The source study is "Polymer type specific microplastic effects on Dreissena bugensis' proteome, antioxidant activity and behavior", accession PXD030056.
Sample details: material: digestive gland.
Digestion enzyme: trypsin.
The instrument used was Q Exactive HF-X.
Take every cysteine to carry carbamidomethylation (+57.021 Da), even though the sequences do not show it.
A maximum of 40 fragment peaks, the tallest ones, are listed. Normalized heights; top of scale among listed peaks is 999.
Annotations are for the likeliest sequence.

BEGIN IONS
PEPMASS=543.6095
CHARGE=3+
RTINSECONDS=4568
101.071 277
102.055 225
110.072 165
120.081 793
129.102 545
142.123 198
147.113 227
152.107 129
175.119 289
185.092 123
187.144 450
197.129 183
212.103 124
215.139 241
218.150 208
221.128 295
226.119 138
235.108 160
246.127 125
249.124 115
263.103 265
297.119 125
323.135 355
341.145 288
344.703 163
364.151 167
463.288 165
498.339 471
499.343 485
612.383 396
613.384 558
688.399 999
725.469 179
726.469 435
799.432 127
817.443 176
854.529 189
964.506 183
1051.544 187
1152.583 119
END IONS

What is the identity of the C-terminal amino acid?
Lysine, symbol K.

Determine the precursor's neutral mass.
1627.807 Da [(m/z − 1.00728) × 3].

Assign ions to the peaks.
y1 = 147.113 | y4 = 463.288 | y6 = 688.399 | y6²⁺ = 344.703 | y7 = 817.443 | y8 = 964.506 | y9 = 1051.544 | y10 = 1152.583 | b2 = 215.139 | y1-H2O = 129.102 | y7-H2O = 799.432 | b2-H2O = 197.129 | a2 = 187.144 | TFD internal = 364.151 | imm. Q = 101.071 | imm. E = 102.055 | imm. F = 120.081

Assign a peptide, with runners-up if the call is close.
LTFDTSFEPQTSKK (99%)

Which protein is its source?
Voltage-dependent anion-selective channel protein 2 (DPMN_181893, A0A9D4DEK2, Dreissena polymorpha), residues 96 to 109.

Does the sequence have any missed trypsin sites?
Cleavage did not occur after K13; the total is 1.

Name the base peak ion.
The ion y6 gives the peak at m/z 688.399; it corresponds to the last 6 residues (PQTSKK), charge 1+.

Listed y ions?
y1, y4, y6, y7, y8, y9 and y10.